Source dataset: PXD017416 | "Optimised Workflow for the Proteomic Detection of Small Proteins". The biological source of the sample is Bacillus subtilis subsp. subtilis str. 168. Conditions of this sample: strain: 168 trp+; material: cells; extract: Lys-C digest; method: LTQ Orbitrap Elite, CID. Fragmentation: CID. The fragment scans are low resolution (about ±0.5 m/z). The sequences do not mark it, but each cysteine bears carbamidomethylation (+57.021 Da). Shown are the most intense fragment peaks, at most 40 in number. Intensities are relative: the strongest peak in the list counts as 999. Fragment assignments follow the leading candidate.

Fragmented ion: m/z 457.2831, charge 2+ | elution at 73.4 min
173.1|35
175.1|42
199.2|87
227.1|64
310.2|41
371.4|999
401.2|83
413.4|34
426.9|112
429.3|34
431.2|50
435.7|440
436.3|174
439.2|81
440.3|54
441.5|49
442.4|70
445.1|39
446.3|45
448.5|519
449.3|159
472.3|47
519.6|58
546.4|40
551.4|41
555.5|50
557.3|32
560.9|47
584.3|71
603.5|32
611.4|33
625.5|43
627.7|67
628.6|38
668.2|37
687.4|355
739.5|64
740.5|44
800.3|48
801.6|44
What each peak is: 175.1 [y1+ +R], 472.3 [y4+ +LLA], 371.4 [y6++ +LR], 173.1 [b1+ +[Carbamyl]-E], 442.4 [b3+ +LR], 555.5 [b4+ +L], 739.5 [b6+ +LA], 611.4 [y5-NH3+], 448.5 [precursor-H2O++]
Potential peptides:
1. [Carbamyl]-ELRLLAR 60%